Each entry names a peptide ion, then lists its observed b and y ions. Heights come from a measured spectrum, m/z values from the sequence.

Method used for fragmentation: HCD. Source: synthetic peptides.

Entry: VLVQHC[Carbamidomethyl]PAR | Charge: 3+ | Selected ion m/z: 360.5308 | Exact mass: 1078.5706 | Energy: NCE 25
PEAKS
172.108	8 (y3^2)
175.119	116 (y1)
213.160	360 (b2)
246.156	20 (y2)
252.123	22 (y4^2)
312.228	5 (b3)
320.653	764 (y5^2)
343.209	489 (y3)
384.682	236 (y6^2)
434.216	1000 (y7^2)
490.758	893 (y8^2)
503.239	603 (y4)
577.346	4 (b5)
640.298	906 (y5)
737.376	4 (b6)
768.357	252 (y6)
867.425	11 (y7)
$$$$

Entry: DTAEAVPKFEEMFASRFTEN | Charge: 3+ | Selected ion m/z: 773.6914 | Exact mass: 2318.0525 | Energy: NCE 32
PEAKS
133.061	451 (y1)
217.082	452 (b2)
262.103	70 (y2)
288.119	162 (b3)
417.162	314 (b4)
488.199	490 (b5)
587.267	274 (b6)
666.321	151 (y5)
753.353	479 (y6)
818.377	108 (y13^2)
824.390	703 (y7)
866.904	1000 (y14^2)
905.427	81 (b16^2)
916.438	179 (y15^2)
951.956	192 (y16^2)
971.458	617 (y8)
1016.478	144 (y17^2)
1051.996	158 (y18^2)
1088.526	69 (b10)
1094.007	108 (b19^2)
1102.499	190 (y9)
1217.568	183 (b11)
1231.541	133 (y10)
1360.584	87 (y11)
$$$$

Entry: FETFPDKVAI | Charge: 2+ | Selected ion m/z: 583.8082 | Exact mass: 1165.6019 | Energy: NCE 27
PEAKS
132.102	331 (y1)
203.139	170 (y2)
277.118	604 (b2)
321.695	54 (y6^2)
378.166	312 (b3)
642.382	1000 (y6)
789.451	265 (y7)
890.498	562 (y8)
964.477	267 (b8)
1035.515	287 (b9)
$$$$

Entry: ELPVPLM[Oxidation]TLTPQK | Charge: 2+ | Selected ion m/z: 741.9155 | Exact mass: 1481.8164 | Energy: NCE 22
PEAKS
147.113	6 (y1)
243.134	53 (b2)
340.187	63 (b3)
372.224	71 (y3)
439.255	87 (b4)
473.272	39 (y4)
522.792	390 (y9^2)
536.308	2 (b5)
572.326	6 (y10^2)
620.852	1000 (y11^2)
677.394	18 (y12^2)
687.404	15 (y6)
834.439	15 (y7)
947.523	9 (y8)
1010.559	11 (b9)
1044.576	516 (y9)
1111.607	22 (b10)
1143.644	21 (y10)
1240.697	106 (y11)
$$$$

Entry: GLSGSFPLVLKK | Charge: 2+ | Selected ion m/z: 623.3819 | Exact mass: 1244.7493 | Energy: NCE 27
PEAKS
147.113	106 (y1)
171.113	391 (b2)
258.145	129 (b3)
275.208	151 (y2)
315.166	38 (b4)
349.252	24 (y6^2)
388.292	174 (y3)
402.198	56 (b5)
422.786	47 (y7^2)
466.302	44 (y8^2)
487.360	60 (y4)
494.813	164 (y9^2)
538.329	1000 (y10^2)
549.267	52 (b6)
594.871	93 (y11^2)
600.444	20 (y5)
697.497	652 (y6)
759.404	14 (b8)
844.565	286 (y7)
858.472	43 (b9)
931.598	183 (y8)
971.556	38 (b10)
988.619	339 (y9)
1075.651	758 (y10)
1099.651	20 (b11)
$$$$

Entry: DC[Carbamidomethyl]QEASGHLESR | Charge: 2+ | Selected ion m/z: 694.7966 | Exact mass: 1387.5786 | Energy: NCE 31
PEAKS
175.119	89 (y1)
262.151	428 (y2)
276.065	468 (b2)
391.194	279 (y3)
404.123	252 (b3)
428.717	49 (y8^2)
504.278	218 (y4)
533.166	214 (b4)
557.268	92 (y10^2)
604.203	36 (b5)
637.283	175 (y11^2)
641.337	778 (y5)
698.358	430 (y6)
785.390	854 (y7)
856.427	1000 (y8)
885.316	96 (b8)
985.470	768 (y9)
998.400	39 (b9)
1113.528	383 (y10)
$$$$

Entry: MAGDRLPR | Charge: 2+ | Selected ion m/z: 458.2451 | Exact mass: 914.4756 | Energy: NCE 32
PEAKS
175.119	328 (y1)
203.085	230 (b2)
260.106	25 (b3)
266.121	14 (b5^2)
271.182	1000 (y4^2)
272.172	200 (y2)
328.696	70 (y5^2)
357.206	57 (y6^2)
375.133	28 (b4)
385.256	135 (y3)
392.725	125 (y7^2)
531.234	145 (b5)
541.357	23 (y4)
644.318	97 (b6)
741.371	67 (b7)
784.442	40 (y7)
$$$$

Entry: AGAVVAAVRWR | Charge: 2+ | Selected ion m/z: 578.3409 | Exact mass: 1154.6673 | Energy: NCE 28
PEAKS
129.066	115 (b2)
175.119	1000 (y1)
200.103	646 (b3)
299.171	981 (b4)
361.198	241 (y2)
379.725	185 (y6^2)
398.240	262 (b5)
398.245	262 (b9^2)
429.259	230 (y7^2)
469.277	188 (b6)
478.793	294 (y8^2)
514.312	222 (y9^2)
517.299	111 (y3)
540.314	104 (b7)
542.822	259 (y10^2)
616.368	109 (y4)
639.382	75 (b8)
687.405	218 (y5)
758.442	506 (y6)
795.484	239 (b9)
857.510	348 (y7)
981.563	318 (b10)
$$$$

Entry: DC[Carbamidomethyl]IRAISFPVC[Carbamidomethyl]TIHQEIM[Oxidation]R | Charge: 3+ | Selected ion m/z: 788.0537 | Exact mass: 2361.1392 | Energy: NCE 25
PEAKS
175.119	46 (y1)
322.154	28 (y2)
415.203	144 (y6^2)
435.238	42 (y3)
471.745	46 (y7^2)
522.269	41 (y8^2)
530.766	76 (b9^2)
564.281	57 (y4)
580.300	65 (b10^2)
602.284	68 (y9^2)
660.315	33 (b11^2)
692.340	154 (y5)
700.345	115 (y11^2)
710.839	20 (b12^2)
729.371	29 (b6)
767.381	1000 (b13^2)
816.403	49 (b7)
817.395	32 (y13^2)
829.398	222 (y6)
835.911	90 (b14^2)
873.937	23 (y14^2)
899.940	45 (b15^2)
909.456	35 (y15^2)
942.483	36 (y7)
963.472	207 (b8)
964.461	152 (b16^2)
1043.530	54 (y8)
1159.593	57 (b10)
1203.561	54 (y9)
1533.755	39 (b13)
$$$$

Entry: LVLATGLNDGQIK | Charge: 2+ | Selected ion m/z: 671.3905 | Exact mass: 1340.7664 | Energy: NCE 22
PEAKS
147.113	146 (y1)
213.160	987 (b2)
260.197	81 (y2)
326.244	586 (b3)
397.281	377 (b4)
445.277	80 (y4)
473.254	150 (y9^2)
498.329	234 (b5)
508.772	50 (y10^2)
555.350	65 (b6)
565.314	1000 (y11^2)
614.848	52 (y12^2)
668.434	63 (b7)
674.347	250 (y6)
787.431	176 (y7)
844.452	649 (y8)
945.500	821 (y9)
1016.537	518 (y10)
1129.621	537 (y11)
$$$$

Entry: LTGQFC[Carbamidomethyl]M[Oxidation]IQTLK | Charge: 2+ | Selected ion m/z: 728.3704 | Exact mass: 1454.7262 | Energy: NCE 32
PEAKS
147.113	530 (y1)
215.139	804 (b2)
260.197	279 (y2)
272.160	21 (b3)
361.245	679 (y3)
400.219	176 (b4)
455.230	128 (y7^2)
489.303	534 (y4)
528.764	260 (y8^2)
547.287	76 (b5)
592.794	62 (y9^2)
602.387	366 (y5)
621.305	46 (y10^2)
671.828	78 (y11^2)
707.318	22 (b6)
749.423	345 (y6)
854.354	74 (b7)
909.453	868 (y7)
967.438	30 (b8)
1056.522	1000 (y8)
1095.496	32 (b9)
1184.580	65 (y9)
1241.602	425 (y10)
1342.649	84 (y11)
$$$$

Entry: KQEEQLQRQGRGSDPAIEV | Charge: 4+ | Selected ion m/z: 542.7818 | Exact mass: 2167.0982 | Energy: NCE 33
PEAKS
118.086	675 (y1)
247.129	116 (y2)
257.161	26 (b2)
360.213	9 (y3)
386.203	12 (b3)
442.727	5 (b7^2)
509.266	13 (b13^3)
509.274	13 (y14^3)
515.246	12 (b4)
520.778	7 (b8^2)
528.303	7 (y5)
547.608	616 (b14^3)
579.959	302 (b15^3)
594.975	132 (y16^3)
603.638	1000 (b16^3)
641.333	109 (b17^3)
684.347	107 (b18^3)
691.368	18 (b11^2)
756.389	12 (b6)
763.395	23 (b13^2)
820.909	450 (b14^2)
869.435	33 (b15^2)
884.447	21 (b7)
891.958	82 (y16^2)
904.954	761 (b16^2)
961.496	64 (b17^2)
$$$$